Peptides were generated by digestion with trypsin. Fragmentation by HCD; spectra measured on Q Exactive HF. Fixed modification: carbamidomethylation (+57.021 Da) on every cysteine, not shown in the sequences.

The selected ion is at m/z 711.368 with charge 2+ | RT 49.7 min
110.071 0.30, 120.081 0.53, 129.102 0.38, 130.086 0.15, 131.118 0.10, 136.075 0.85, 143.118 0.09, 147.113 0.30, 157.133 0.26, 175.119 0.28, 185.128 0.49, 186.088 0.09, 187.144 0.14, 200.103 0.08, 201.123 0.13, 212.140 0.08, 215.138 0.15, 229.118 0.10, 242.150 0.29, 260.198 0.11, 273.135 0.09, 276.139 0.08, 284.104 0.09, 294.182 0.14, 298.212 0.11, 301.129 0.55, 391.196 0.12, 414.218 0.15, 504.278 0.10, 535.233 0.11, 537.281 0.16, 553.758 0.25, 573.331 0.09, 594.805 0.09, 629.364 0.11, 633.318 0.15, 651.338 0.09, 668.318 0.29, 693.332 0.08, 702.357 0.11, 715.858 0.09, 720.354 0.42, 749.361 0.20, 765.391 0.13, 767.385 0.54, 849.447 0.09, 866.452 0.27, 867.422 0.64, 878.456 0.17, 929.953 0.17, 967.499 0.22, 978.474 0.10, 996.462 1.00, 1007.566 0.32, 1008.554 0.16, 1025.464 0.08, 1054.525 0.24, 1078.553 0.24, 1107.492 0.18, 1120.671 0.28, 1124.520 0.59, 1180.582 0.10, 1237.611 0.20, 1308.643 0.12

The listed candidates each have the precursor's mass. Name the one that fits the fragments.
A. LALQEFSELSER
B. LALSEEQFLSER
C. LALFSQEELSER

A fits best. Matches among the b and y ions: 12 for A, 9 for B and 9 for C.

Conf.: very high, 99%
Peaks accounted for: 120.081 -> F immonium; 157.133 -> a(2); 175.119 -> y(1); 185.128 -> b(2); 298.212 -> b(3); 391.196 -> y(3); 504.278 -> y(4); 553.758 -> y(9)-H2O^2+; 633.318 -> y(5); 702.357 -> precursor-H2O^2+; 720.354 -> y(6); 867.422 -> y(7); 996.462 -> y(8); 1107.492 -> y(9)-NH3; 1124.520 -> y(9); 1237.611 -> y(10); 1308.643 -> y(11)
Probable co-eluting peptide: FGYSTVVMGASFR, charge 2, m/z 711.35; its peaks: 537.281 -> y(5); 668.318 -> y(6); 767.385 -> y(7); 866.452 -> y(8); 967.499 -> y(9)